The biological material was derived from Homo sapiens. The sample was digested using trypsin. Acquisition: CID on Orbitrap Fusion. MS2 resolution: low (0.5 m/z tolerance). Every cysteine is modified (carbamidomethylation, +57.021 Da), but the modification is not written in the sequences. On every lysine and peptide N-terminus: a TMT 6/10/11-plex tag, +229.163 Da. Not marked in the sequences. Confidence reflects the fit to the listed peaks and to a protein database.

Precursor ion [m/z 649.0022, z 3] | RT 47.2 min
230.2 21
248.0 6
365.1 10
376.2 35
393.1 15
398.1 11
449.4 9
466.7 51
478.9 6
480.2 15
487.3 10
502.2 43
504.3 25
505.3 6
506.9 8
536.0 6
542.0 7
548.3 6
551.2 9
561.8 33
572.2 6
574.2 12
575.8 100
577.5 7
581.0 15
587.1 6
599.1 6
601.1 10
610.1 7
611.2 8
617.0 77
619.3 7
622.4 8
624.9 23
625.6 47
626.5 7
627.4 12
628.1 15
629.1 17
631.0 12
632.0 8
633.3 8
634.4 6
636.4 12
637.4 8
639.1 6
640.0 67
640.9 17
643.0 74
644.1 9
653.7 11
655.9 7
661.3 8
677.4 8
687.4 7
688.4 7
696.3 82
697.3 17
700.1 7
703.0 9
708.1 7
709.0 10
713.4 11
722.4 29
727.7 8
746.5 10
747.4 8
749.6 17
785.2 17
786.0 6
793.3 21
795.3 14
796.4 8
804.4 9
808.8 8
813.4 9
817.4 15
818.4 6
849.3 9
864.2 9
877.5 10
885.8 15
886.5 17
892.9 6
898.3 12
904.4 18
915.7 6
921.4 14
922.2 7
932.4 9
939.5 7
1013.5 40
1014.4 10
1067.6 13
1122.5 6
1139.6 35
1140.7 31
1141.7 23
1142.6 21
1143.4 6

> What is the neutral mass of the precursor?
Mass (neutral) 1943.985 Da, computed as (m/z − 1.00728) × 3.

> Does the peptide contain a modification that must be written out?
No.

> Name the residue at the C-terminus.
Arginine, symbol R.

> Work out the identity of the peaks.
y7^2+ (398.1), y8^2+ (466.7), y4 (502.2), b3 (574.2), b8^2+ (575.8), y10^2+ (581.0), b9^2+ (625.6), prec-H2O^3+ (643.0), b10^2+ (653.7), y6 (696.3), y6 13C (697.3), b11-H2O^2+ (713.4), b11^2+ (722.4), y7 (795.3), y7 13C (796.4), b14^2+ (885.8), b6 (898.3), y8 (932.4), b7 (1013.5), b7 13C (1014.4)

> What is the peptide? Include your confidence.
ACLPNLDHVGHPTER - near certain